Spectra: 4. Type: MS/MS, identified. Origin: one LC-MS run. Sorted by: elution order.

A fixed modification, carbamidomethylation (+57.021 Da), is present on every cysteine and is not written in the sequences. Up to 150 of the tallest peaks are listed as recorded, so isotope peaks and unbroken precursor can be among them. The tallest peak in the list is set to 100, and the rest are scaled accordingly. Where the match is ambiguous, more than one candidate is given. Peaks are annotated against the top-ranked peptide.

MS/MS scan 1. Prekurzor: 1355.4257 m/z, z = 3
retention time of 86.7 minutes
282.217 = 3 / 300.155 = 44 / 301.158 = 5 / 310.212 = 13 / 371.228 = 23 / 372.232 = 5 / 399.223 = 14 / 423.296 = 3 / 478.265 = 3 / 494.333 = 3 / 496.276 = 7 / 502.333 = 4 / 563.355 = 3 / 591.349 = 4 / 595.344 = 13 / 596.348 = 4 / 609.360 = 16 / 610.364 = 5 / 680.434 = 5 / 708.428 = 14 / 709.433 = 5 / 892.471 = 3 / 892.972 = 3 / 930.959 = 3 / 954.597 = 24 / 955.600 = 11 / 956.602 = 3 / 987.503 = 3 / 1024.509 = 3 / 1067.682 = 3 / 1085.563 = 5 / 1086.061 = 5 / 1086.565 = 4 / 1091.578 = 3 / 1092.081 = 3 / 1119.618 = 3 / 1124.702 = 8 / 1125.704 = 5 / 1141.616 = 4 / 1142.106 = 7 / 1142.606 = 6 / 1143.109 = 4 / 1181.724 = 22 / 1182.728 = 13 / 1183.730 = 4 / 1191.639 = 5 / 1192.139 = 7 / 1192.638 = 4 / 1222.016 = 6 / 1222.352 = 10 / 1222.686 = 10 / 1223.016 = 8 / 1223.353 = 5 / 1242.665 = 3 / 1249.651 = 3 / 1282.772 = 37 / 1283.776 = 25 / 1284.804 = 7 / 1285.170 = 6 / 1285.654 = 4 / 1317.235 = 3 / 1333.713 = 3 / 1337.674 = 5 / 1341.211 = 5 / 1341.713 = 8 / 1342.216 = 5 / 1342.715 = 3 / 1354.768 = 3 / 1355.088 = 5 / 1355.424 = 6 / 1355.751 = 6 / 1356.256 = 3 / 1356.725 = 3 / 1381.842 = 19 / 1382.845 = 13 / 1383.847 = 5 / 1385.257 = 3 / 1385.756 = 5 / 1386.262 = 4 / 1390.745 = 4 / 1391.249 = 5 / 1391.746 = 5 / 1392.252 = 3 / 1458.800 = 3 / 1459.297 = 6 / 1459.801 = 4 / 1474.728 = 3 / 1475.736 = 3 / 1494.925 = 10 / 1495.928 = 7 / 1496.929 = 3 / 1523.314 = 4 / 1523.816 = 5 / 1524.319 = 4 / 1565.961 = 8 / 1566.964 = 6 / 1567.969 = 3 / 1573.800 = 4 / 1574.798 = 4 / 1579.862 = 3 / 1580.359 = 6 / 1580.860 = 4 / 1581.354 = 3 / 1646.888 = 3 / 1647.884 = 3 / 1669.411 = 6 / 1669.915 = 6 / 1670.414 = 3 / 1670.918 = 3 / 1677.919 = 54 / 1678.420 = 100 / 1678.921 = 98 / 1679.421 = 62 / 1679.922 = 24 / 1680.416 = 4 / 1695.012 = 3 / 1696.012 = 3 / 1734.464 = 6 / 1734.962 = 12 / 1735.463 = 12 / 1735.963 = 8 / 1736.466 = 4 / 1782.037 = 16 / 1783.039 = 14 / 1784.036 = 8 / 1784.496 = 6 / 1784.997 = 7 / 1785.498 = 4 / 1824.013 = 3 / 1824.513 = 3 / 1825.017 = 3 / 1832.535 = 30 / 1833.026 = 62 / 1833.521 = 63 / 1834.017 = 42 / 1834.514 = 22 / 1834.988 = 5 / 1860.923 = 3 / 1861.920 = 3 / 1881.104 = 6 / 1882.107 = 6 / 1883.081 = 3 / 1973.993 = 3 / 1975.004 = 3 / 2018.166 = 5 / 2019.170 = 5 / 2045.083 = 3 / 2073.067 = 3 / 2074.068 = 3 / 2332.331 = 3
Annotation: {"300.16": "b(3)", "301.16": "b(3) iso1", "310.21": "internal-PVI", "371.23": "a(4)", "372.23": "a(4) iso1", "399.22": "b(4)", "423.30": "internal-IPVL", "478.27": "b(5)-H2O", "496.28": "b(5)", "502.33": "y(4)", "595.34": "b(6)", "596.35": "b(6) iso1", "680.43": "a(7)", "708.43": "b(7)", "709.43": "b(7) iso1", "954.60": "y(8)", "955.60": "y(8) iso1", "956.60": "y(8) iso2", "1067.68": "y(9)", "1091.58": "b(20)²⁺", "1092.08": "b(20)²⁺ iso1", "1124.70": "y(10)", "1125.70": "y(10) iso1", "1181.72": "y(11)", "1182.73": "y(11) iso1", "1183.73": "y(11) iso2", "1282.77": "y(12)", "1283.78": "y(12) iso1", "1341.21": "b(25)²⁺", "1341.71": "b(25)²⁺ iso1", "1342.22": "b(25)²⁺ iso2", "1342.72": "b(25)²⁺ iso3", "1381.84": "y(13)", "1382.85": "y(13) iso1", "1383.85": "y(13) iso2", "1385.26": "y(26)²⁺", "1385.76": "y(26)²⁺ iso1", "1386.26": "y(26)²⁺ iso2", "1390.75": "b(26)²⁺", "1391.25": "b(26)²⁺ iso1", "1391.75": "b(26)²⁺ iso2", "1392.25": "b(26)²⁺ iso3", "1458.80": "y(27)²⁺", "1459.30": "y(27)²⁺ iso1", "1459.80": "y(27)²⁺ iso2", "1494.93": "y(14)", "1495.93": "y(14) iso1", "1496.93": "y(14) iso2", "1523.31": "y(28)²⁺", "1523.82": "y(28)²⁺ iso1", "1524.32": "y(28)²⁺ iso2", "1565.96": "y(15)", "1566.96": "y(15) iso1", "1567.97": "y(15) iso2", "1579.86": "y(29)²⁺", "1580.36": "y(29)²⁺ iso1", "1580.86": "y(29)²⁺ iso2", "1581.35": "y(29)²⁺ iso3", "1669.41": "y(31)-NH3²⁺", "1669.92": "y(31)-NH3²⁺ iso1", "1670.41": "y(31)-NH3²⁺ iso2", "1670.92": "y(31)-NH3²⁺ iso3", "1677.92": "y(31)²⁺", "1678.42": "y(31)²⁺ iso1", "1678.92": "y(31)²⁺ iso2", "1679.42": "y(31)²⁺ iso3", "1695.01": "y(16)", "1696.01": "y(16) iso1", "1734.46": "y(32)²⁺", "1734.96": "y(32)²⁺ iso1", "1735.46": "y(32)²⁺ iso2", "1735.96": "y(32)²⁺ iso3", "1782.04": "y(17)", "1783.04": "y(17) iso1", "1784.04": "y(17) iso2", "1824.01": "y(34)-NH3²⁺", "1824.51": "y(34)-NH3²⁺ iso1", "1825.02": "y(34)-NH3²⁺ iso2", "1832.54": "y(34)²⁺", "1833.03": "y(34)²⁺ iso1", "1833.52": "y(34)²⁺ iso2", "1834.02": "y(34)²⁺ iso3", "1881.10": "y(18)", "1882.11": "y(18) iso1", "2018.17": "y(19)", "2019.17": "y(19) iso1", "2045.08": "b(19)"}
Peptide matches:
#1 LADVPVIPVLEFHSVDEALHVSEALVTGGLPLLEITLR at M+2 99%
PTMs: none
Bond coverage: 22 of 37
From protein: 2-dehydro-3-deoxy-phosphogluconate aldolase (eda, Q0K1X1)

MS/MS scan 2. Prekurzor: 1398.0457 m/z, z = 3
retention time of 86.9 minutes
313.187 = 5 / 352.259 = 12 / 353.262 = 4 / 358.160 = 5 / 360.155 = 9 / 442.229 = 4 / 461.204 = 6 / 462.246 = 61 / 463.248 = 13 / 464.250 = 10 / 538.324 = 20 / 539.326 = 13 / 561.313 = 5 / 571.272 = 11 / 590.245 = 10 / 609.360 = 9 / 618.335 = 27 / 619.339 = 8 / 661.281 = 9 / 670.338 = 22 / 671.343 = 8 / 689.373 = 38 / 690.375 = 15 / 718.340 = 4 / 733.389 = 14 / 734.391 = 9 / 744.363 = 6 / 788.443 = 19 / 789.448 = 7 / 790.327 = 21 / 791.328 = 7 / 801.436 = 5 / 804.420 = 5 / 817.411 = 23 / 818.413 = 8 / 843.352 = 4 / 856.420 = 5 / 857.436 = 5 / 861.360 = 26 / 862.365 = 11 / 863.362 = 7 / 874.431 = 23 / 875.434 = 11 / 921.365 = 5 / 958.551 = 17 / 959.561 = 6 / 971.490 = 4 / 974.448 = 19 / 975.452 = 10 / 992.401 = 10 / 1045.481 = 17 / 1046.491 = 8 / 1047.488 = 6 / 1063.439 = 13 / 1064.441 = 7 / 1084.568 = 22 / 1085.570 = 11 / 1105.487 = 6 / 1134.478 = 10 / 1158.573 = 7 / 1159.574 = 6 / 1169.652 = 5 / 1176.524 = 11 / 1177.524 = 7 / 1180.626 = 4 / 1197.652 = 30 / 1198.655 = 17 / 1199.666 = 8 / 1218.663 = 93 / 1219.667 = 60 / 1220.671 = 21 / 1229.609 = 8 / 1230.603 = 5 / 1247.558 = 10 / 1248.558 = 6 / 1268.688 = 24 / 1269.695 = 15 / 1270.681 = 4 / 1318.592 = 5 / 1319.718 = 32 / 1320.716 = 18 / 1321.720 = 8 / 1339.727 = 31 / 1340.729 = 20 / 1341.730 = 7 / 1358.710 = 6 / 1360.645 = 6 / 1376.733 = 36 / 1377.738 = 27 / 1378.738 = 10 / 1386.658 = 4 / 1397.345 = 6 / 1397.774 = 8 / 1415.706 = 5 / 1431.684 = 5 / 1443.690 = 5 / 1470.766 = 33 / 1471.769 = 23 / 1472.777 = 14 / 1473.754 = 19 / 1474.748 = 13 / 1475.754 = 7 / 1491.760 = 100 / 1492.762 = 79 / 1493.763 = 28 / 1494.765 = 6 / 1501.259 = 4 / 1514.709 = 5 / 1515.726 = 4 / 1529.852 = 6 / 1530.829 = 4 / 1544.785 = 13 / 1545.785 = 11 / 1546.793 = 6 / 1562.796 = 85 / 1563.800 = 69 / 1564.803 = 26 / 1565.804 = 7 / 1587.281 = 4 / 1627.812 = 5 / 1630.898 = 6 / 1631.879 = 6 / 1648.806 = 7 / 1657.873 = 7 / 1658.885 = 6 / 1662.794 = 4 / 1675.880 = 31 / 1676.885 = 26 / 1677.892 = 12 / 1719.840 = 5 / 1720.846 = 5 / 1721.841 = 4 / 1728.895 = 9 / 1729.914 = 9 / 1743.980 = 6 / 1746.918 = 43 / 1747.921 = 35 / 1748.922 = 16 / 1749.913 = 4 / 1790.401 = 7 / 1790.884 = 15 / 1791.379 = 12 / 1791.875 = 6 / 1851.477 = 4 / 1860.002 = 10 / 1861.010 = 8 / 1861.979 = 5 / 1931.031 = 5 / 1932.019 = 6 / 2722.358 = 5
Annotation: {"313.19": "b(3)", "358.16": "internal-EEV", "360.16": "internal-PFD", "442.23": "b(4)", "461.20": "internal-PFDT", "462.25": "y(3)", "463.25": "y(3) iso1", "561.31": "y(4)", "571.27": "b(5)", "590.25": "internal-PFDTE", "618.34": "y(5)", "619.34": "y(5) iso1", "661.28": "internal-PFDTEA", "670.34": "b(6)", "671.34": "b(6) iso1", "689.37": "y(6)", "690.38": "y(6) iso1", "788.44": "y(7)", "789.45": "y(7) iso1", "817.41": "b(7)", "818.41": "b(7) iso1", "856.42": "b(8)-H2O", "874.43": "b(8)", "875.43": "b(8) iso1", "958.55": "y(9)", "959.56": "y(9) iso1", "971.49": "b(9)", "1084.57": "b(10)", "1085.57": "b(10) iso1", "1169.65": "a(11)", "1180.63": "b(11)-NH3", "1197.65": "b(11)", "1198.66": "b(11) iso1", "1199.67": "b(11) iso2", "1218.66": "y(11)", "1219.67": "y(11) iso1", "1220.67": "y(11) iso2", "1229.61": "y(24)-H2O²⁺", "1268.69": "b(12)", "1269.70": "b(12) iso1", "1319.72": "y(12)", "1320.72": "y(12) iso1", "1321.72": "y(12) iso2", "1339.73": "b(13)", "1340.73": "b(13) iso1", "1341.73": "b(13) iso2", "1358.71": "y(13)-H2O", "1376.73": "y(13)", "1377.74": "y(13) iso1", "1378.74": "y(13) iso2", "1470.77": "b(14)", "1471.77": "b(14) iso1", "1472.78": "b(14) iso2", "1473.75": "y(14)-H2O", "1474.75": "y(14)-H2O iso1", "1475.75": "y(14)-H2O iso2", "1491.76": "y(14)", "1492.76": "y(14) iso1", "1493.76": "y(14) iso2", "1494.77": "y(14) iso3", "1544.79": "y(15)-H2O", "1545.79": "y(15)-H2O iso1", "1546.79": "y(15)-H2O iso2", "1562.80": "y(15)", "1563.80": "y(15) iso1", "1564.80": "y(15) iso2", "1565.80": "y(15) iso3", "1657.87": "y(16)-H2O", "1658.89": "y(16)-H2O iso1", "1675.88": "y(16)", "1676.89": "y(16) iso1", "1677.89": "y(16) iso2", "1728.90": "y(17)-H2O", "1746.92": "y(17)", "1747.92": "y(17) iso1", "1748.92": "y(17) iso2", "1749.91": "y(17) iso3", "1860.00": "y(18)", "1861.01": "y(18) iso1", "1931.03": "y(19)", "1932.02": "y(19) iso1"}
Peptide matches:
#1 LAQEEVFGPLLAAMPFDTEAEAIALAN[Deamidated]GTPYGLVAGVWTR at M+2 90%
PTMs: deamidation on N27
Bond coverage: 27 of 39
From protein: Aldehyde dehydrogenase family protein (H16_A0745, Q0KDM8)

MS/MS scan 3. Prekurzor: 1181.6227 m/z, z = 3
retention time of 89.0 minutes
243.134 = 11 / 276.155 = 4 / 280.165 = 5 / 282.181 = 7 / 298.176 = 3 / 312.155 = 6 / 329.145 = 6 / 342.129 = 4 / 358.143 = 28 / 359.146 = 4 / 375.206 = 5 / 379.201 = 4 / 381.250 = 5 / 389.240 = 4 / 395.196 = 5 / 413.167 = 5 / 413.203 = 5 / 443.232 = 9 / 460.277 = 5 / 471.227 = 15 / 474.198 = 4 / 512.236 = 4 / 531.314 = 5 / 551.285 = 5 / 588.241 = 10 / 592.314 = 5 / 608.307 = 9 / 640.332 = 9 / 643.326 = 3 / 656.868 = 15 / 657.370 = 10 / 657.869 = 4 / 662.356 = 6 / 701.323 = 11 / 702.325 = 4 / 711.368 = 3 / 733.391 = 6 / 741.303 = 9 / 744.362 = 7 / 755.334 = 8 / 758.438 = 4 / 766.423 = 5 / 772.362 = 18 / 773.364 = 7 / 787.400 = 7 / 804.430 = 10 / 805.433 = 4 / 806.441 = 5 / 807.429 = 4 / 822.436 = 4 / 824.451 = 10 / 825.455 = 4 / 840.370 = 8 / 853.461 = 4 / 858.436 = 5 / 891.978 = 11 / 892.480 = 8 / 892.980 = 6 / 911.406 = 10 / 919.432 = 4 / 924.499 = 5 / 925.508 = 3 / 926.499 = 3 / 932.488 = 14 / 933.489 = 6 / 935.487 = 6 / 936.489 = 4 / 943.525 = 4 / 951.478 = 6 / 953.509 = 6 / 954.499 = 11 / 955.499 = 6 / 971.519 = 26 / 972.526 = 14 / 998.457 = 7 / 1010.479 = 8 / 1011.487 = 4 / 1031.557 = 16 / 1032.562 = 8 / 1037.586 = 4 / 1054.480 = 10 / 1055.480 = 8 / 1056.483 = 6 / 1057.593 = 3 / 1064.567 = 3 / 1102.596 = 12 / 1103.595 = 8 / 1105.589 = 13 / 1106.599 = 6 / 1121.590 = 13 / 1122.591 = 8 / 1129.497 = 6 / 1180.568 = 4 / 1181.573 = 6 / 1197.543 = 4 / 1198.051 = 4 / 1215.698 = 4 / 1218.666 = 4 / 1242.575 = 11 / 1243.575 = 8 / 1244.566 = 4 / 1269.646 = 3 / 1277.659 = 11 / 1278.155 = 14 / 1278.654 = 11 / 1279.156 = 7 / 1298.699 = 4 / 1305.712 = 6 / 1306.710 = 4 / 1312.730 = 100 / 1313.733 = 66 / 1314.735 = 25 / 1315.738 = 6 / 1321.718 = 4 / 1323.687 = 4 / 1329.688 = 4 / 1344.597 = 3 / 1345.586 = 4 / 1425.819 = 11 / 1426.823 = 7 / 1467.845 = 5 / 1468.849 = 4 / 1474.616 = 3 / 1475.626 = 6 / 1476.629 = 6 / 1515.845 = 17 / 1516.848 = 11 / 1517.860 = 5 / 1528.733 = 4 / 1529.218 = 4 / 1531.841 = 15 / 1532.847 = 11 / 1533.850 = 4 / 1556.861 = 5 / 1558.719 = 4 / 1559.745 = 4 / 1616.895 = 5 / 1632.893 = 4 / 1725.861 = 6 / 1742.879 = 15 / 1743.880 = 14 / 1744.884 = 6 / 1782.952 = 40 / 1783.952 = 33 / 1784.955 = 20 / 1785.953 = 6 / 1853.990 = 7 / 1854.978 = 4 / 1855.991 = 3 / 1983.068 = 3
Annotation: {"243.13": "internal-IE", "276.16": "y(2)", "282.18": "b(3)", "312.16": "internal-PVD", "358.14": "internal-PEM", "359.15": "internal-PEM iso1", "375.21": "internal-NLF", "381.25": "b(4)", "389.24": "y(3)", "413.20": "internal-PVDT", "460.28": "y(4)", "471.23": "internal-PEML", "531.31": "y(5)", "640.33": "internal-PVDTNL", "656.87": "y(13)²⁺", "657.37": "y(13)²⁺ iso1", "657.87": "y(13)²⁺ iso2", "662.36": "y(6)", "711.37": "b(7)", "733.39": "y(7)", "787.40": "y(8)-NH3", "804.43": "y(8)", "805.43": "y(8) iso1", "806.44": "b(8)-H2O", "807.43": "b(8)-NH3", "824.45": "b(8)", "825.46": "b(8) iso1", "891.98": "y(17)²⁺", "892.48": "y(17)²⁺ iso1", "892.98": "y(17)²⁺ iso2", "932.49": "y(9)", "933.49": "y(9) iso1", "943.53": "a(9)", "953.51": "b(9)-H2O", "954.50": "b(9)-NH3", "955.50": "b(9)-NH3 iso1", "971.52": "b(9)", "972.53": "b(9) iso1", "1031.56": "y(10)", "1032.56": "y(10) iso1", "1102.60": "y(11)", "1103.60": "y(11) iso1", "1312.73": "y(13)", "1313.73": "y(13) iso1", "1314.74": "y(13) iso2", "1315.74": "y(13) iso3", "1425.82": "y(14)", "1426.82": "y(14) iso1", "1556.86": "y(15)", "1782.95": "y(17)", "1783.95": "y(17) iso1", "1784.96": "y(17) iso2", "1785.95": "y(17) iso3", "1853.99": "y(18)", "1854.98": "y(18) iso1", "1855.99": "y(18) iso2"}
Peptide matches:
#1 LAPVDTNLFP[Oxidation]GGFNNLAPEMLPLAVQAAMAAIEK at M+3 99%
PTMs: oxidation on P10
Bond coverage: 20 of 33
From protein: Gamma-glutamate-cysteine ligase (gshA, Q0KEU8)

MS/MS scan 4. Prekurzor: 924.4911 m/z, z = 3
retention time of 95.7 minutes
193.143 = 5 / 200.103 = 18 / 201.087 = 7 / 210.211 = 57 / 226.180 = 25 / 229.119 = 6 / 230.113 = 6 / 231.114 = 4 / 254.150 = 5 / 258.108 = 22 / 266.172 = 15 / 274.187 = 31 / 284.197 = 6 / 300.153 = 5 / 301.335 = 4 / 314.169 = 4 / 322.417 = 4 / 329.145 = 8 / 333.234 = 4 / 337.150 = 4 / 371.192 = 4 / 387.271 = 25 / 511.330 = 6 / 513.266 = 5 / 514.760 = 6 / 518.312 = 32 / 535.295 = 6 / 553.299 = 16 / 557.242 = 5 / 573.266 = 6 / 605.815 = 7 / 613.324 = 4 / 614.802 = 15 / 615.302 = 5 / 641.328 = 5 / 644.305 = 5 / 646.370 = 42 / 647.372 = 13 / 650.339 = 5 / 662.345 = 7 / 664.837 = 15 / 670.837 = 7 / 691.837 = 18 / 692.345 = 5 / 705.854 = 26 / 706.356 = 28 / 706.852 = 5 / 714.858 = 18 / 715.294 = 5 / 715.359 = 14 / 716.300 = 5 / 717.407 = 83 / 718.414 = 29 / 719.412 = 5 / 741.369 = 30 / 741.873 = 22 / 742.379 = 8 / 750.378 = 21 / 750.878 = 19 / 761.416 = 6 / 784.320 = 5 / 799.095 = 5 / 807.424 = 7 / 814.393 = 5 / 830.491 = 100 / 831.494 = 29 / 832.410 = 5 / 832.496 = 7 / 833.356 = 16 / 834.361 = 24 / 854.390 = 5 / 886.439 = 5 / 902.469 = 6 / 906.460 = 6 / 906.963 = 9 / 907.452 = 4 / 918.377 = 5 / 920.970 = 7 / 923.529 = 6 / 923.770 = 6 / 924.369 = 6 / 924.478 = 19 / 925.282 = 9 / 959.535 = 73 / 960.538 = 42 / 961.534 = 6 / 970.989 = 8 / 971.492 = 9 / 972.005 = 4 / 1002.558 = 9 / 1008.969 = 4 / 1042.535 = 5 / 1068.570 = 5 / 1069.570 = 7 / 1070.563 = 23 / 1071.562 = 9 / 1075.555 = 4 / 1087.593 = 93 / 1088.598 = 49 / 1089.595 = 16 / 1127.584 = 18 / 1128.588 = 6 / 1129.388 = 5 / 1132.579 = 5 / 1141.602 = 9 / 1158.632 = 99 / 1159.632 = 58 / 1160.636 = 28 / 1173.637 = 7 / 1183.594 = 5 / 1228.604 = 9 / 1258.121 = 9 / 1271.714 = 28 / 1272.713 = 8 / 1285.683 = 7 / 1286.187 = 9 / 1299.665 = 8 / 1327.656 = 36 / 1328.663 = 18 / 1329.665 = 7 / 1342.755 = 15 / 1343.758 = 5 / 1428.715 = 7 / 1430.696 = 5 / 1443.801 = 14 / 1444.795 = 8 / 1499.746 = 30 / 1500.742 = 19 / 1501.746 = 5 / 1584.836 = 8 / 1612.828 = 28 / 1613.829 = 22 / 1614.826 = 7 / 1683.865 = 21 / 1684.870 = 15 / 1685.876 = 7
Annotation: {"200.10": "internal-AQ", "201.09": "b(2)", "230.11": "a(3)", "258.11": "b(3)", "274.19": "y(2)", "314.17": "internal-EAL", "329.15": "internal-AQE", "337.15": "b(4)-H2O", "371.19": "internal-QEL", "387.27": "y(3)", "518.31": "y(4)", "535.30": "y(9)-H2O²⁺", "573.27": "b(6)", "614.80": "b(12)²⁺", "615.30": "b(12)²⁺ iso1", "646.37": "y(5)", "647.37": "y(5) iso1", "705.85": "b(14)-H2O²⁺", "706.36": "b(14)-H2O²⁺ iso1", "706.85": "b(14)-H2O²⁺ iso2", "714.86": "b(14)²⁺", "715.36": "b(14)²⁺ iso1", "717.41": "y(6)", "718.41": "y(6) iso1", "719.41": "y(6) iso2", "741.37": "b(15)-H2O²⁺", "741.87": "b(15)-H2O²⁺ iso1", "742.38": "b(15)-H2O²⁺ iso2", "750.38": "b(15)²⁺", "750.88": "b(15)²⁺ iso1", "830.49": "y(7)", "831.49": "y(7) iso1", "832.50": "y(7) iso2", "886.44": "b(9)", "906.46": "b(18)²⁺", "906.96": "b(18)²⁺ iso1", "959.54": "y(8)", "960.54": "y(8) iso1", "961.53": "y(8) iso2", "970.99": "b(19)²⁺", "971.49": "b(19)²⁺ iso1", "1042.54": "b(10)", "1069.57": "y(9)-H2O", "1070.56": "y(9)-NH3", "1071.56": "y(9)-NH3 iso1", "1087.59": "y(9)", "1088.60": "y(9) iso1", "1089.60": "y(9) iso2", "1141.60": "y(10)-NH3", "1158.63": "y(10)", "1159.63": "y(10) iso1", "1160.64": "y(10) iso2", "1183.59": "b(23)-H2O²⁺", "1228.60": "b(12)", "1271.71": "y(11)", "1272.71": "y(11) iso1", "1285.68": "y(24)²⁺", "1286.19": "y(24)²⁺ iso1", "1299.67": "a(13)", "1327.66": "b(13)", "1328.66": "b(13) iso1", "1329.67": "b(13) iso2", "1342.76": "y(12)", "1343.76": "y(12) iso1", "1428.72": "b(14)", "1443.80": "y(13)", "1444.80": "y(13) iso1", "1499.75": "b(15)", "1500.74": "b(15) iso1", "1501.75": "b(15) iso2", "1584.84": "a(16)", "1612.83": "b(16)", "1613.83": "b(16) iso1", "1614.83": "b(16) iso2", "1683.87": "b(17)", "1684.87": "b(17) iso1", "1685.88": "b(17) iso2"}
Peptide matches:
#1 AEGPAFEALRDAVTALAQELAQMIVR at M+1 99%
PTMs: none
Bond coverage: 18 of 25
From protein: Arginine biosynthesis bifunctional protein ArgJ (argJ, Q0K6N4)

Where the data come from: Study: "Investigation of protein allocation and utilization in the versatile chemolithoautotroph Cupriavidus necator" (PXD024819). The sample originates from Cupriavidus necator H16. The sample: strain: H16 (DSM 428); genome: GCA_000009285.2; material: whole cells; setting: chemostat steady state; medium: minimal medium, ammonium limitation (fructose carbon source); dilution rate: 0.20 per hour. The protein sample was treated with trypsin for digestion. Setup: Q Exactive HF, HCD.